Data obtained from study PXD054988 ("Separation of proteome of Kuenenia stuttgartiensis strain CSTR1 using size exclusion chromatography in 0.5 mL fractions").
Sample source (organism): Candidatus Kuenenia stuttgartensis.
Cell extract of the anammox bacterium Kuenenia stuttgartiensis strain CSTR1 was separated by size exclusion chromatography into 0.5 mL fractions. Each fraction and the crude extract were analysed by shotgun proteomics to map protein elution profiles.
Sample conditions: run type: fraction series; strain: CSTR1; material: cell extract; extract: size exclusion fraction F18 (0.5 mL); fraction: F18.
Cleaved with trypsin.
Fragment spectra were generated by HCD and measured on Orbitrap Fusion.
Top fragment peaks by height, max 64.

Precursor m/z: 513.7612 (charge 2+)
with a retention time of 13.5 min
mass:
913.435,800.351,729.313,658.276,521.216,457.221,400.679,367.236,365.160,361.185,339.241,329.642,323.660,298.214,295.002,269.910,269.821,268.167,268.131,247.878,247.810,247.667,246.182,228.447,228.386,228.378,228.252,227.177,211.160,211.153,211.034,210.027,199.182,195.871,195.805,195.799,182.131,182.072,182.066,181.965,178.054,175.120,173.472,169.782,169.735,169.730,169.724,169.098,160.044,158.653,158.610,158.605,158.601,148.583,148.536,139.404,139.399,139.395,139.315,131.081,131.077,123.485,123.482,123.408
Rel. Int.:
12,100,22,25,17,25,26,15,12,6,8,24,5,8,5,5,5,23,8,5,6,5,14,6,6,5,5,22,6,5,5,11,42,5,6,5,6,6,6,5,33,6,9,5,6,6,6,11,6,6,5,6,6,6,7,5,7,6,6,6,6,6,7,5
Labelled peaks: 175.120 = y(1); 199.182 = a(2); 227.177 = b(2); 298.214 = b(3); 329.642 = y(5)²⁺; 361.185 = y(3); 365.160 = y(6)²⁺; 400.679 = y(7)²⁺; 457.221 = y(8)²⁺; 521.216 = y(4); 658.276 = y(5); 729.313 = y(6); 800.351 = y(7); 913.435 = y(8)
Peptide call: IIAAHC[Carbamidomethyl]GER, probability 99%
Modified residues: carbamidomethylation on C6
Calculated mass: 1025.5076 Da
Precursor mass error: +0.2 ppm
Share of listed intensity explained: 49%
Cleavages seen: 7 of 8
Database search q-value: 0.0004
Precursor neutral mass: 1025.508 Da
Residues whose order the peaks leave open: G7-E8